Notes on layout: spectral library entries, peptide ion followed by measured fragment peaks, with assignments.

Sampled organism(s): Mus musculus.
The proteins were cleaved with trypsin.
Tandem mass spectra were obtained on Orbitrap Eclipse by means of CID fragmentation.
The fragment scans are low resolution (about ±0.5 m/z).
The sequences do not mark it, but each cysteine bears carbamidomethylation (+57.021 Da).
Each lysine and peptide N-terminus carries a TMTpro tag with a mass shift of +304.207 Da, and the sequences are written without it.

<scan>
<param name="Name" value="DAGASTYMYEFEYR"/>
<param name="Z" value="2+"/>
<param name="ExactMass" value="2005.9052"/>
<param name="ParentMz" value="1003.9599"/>
<mass_to_charge>1587.65 1851.80 1393.72 1852.81 1669.75 1849.82 1846.75 614.23 420.34 1388.63 1516.69 1850.83 1847.86 970.43 1845.78 1848.77 1101.54 619.46 1588.69 1264.67 1094.89 1037.32 1059.34 338.31 983.05 1832.83 1200.57 1459.65 906.31 1301.51 548.19 1540.70 789.27 1777.71 1285.75 976.67 972.03 943.25 1389.49 966.45 1151.20 1670.77 979.60 965.49 1517.63 1215.46 952.27 1288.94 1831.65 1284.30 981.15 491.20 1702.52 1216.48 953.02 451.28 1427.58 1265.65 995.55 1703.70 1093.33 940.00 1279.72 1834.75</mass_to_charge>
<abundance>999 612 552 477 406 364 329 293 289 284 269 261 241 226 221 208 193 174 174 170 164 160 154 153 150 148 145 141 133 129 128 120 106 103 96 93 92 91 87 86 86 84 84 83 82 81 78 76 74 73 72 71 71 70 69 66 66 66 64 62 61 60 59 58</abundance>
<label>"y13" "" "b10" "" "b12" "" "" "y4" "b1" "y10" "y12" "" "" "b7" "" "" "b8" "b4" "y13 M+1" "b9" "" "" "" "y2" "" "b13" "y8" "y11" "y6" "y9" "" "b11" "" "" "" "" "" "" "y10 M+1" "" "" "b12 M+1" "" "" "y12 M+1" "" "" "" "" "" "" "b2" "" "" "" "" "" "b9 M+1" "" "" "" "" "" ""</label>
</scan>
ID confidence: confident

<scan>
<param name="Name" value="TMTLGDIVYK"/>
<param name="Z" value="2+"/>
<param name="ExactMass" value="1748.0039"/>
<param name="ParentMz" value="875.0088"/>
<mass_to_charge>1135.65 923.50 1591.82 1588.82 1593.77 998.56 1587.95 614.38 1114.49 1298.68 1036.57 1594.77 826.53 451.29 865.86 1234.65 1589.70 1592.78 901.85 1212.67 713.41 751.38 1519.73 1239.67 1018.38 1111.66 638.36 1109.14 843.57 847.18 855.41 852.40 684.58 1129.89 1022.43 1136.56 837.67 857.63 941.57 838.37 661.38 856.93 1086.70 906.34 827.47 975.67 1517.75 1232.58 801.30 1053.06 1590.88 996.60 821.33 839.30 1077.13 1015.39 1343.93 851.13 749.09 733.25 997.60 1112.60 854.11 921.87</mass_to_charge>
<abundance>999 979 893 820 798 783 764 761 730 698 681 644 604 602 574 479 429 401 382 380 326 325 309 300 294 291 268 255 245 242 219 217 217 214 208 200 197 196 193 192 184 179 176 176 175 174 173 173 167 165 163 161 160 158 158 158 156 154 154 153 152 152 151 146</abundance>
<label>"b8" "b6" "" "" "" "y6" "" "y2" "" "b9" "b7" "" "y4" "y1" "precursor-H2O 2+" "" "" "" "" "y8" "y3" "b4" "" "" "" "y7" "b3" "" "" "" "" "" "" "" "" "b8 M+1" "" "" "y5" "" "" "" "" "" "y4 M+1" "" "" "" "" "" "" "" "" "" "" "" "" "" "" "" "" "y7 M+1" "" ""</label>
</scan>
ID confidence: confident

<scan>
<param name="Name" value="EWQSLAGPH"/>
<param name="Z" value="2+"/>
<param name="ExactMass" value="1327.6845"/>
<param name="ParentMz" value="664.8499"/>
<mass_to_charge>655.74 641.84 1076.53 656.55 632.99 1019.56 1167.69 451.41 647.22 1171.63 1173.64 809.37 1168.81 640.77 631.91 1172.58 520.39 834.23 1174.66 693.18 918.51 619.87 919.45 648.54 1170.70 948.54 916.54 635.20 653.01 773.73 930.52 579.26 253.24 653.74 626.90 598.42 434.24 549.68 615.00 624.03 634.16 620.68 644.00 381.30 310.22 791.16 624.91 629.03 639.92 910.18 789.88 649.47 566.35 642.91 817.44 878.32 581.50 677.54 827.89 622.30 592.16 831.99 615.88 835.54</mass_to_charge>
<abundance>999 489 485 444 392 389 304 264 254 239 238 237 217 211 209 193 178 175 171 169 165 162 157 154 150 149 146 146 144 133 124 119 117 113 112 111 109 108 107 106 105 104 104 103 102 96 94 93 92 90 89 87 84 80 80 78 77 77 76 76 75 75 75 74</abundance>
<label>"precursor-H2O 2+" "" "b7" "" "" "b6" "" "" "" "" "b8" "" "" "" "" "" "" "" "b8 M+1" "" "" "" "" "" "" "b5" "" "" "" "" "b5-H2O" "" "y2" "" "" "" "b1" "" "" "" "" "" "" "y4" "y3" "" "" "" "" "" "" "" "" "" "b4-H2O" "y8-NH3" "y6" "" "" "" "a2" "" "" "b4"</label>
</scan>
ID confidence: confident